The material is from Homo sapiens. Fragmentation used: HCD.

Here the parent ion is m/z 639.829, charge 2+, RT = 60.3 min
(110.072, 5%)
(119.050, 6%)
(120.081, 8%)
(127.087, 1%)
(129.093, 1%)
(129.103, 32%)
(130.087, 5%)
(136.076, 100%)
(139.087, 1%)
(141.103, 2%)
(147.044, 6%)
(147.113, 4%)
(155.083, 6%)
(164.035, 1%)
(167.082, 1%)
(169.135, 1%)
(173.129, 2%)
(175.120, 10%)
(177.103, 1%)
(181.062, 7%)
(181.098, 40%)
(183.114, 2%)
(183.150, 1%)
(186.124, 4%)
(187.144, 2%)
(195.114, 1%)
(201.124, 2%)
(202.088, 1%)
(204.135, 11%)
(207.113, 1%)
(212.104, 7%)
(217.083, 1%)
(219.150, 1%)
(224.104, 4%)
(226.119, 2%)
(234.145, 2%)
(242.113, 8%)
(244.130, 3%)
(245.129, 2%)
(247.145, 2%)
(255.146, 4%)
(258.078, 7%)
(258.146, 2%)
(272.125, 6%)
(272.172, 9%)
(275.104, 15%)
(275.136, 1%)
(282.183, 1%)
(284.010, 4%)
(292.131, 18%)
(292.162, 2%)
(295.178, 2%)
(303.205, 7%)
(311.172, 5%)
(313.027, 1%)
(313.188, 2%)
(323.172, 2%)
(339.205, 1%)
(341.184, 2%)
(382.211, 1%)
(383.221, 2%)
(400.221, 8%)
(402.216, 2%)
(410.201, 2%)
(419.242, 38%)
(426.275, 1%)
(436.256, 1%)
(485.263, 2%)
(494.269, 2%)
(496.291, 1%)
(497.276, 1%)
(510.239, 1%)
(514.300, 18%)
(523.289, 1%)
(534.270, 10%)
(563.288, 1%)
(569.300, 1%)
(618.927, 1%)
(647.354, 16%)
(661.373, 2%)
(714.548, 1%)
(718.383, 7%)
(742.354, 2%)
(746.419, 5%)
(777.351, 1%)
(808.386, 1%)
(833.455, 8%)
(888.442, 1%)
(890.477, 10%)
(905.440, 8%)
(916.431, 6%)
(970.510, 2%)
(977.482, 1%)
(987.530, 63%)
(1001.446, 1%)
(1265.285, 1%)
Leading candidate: YQPGSVLDFPR (confidence 0.99)
Elemental formula: C59H87N15O17
Calculated monoisotopic mass: 1277.6404 Da
Protein match: Guanine nucleotide-binding protein-like 1 (GNL1, P36915)
Order not fixed by the main ion series: Y1-Q2
Peak labels:
immonium Y: 136.076
y9: 987.530
y3: 419.242
b2: 292.131
y5: 647.354
b2-NH3: 275.104
y8: 890.477
y1: 175.120
y4: 534.270
y2: 272.172
y7: 833.455
int PGS: 242.113
immonium F: 120.081
int PG: 155.083
y6: 746.419
y2-NH3: 255.146
int PGS-H2O: 224.104
int GSV: 244.130
y9++: 494.269
int PGSV: 341.184
int QP: 226.119
y3-NH3: 402.216
int FP: 245.129
y9-H2O++: 485.263
y9-NH3: 970.510
int PG-CO: 127.087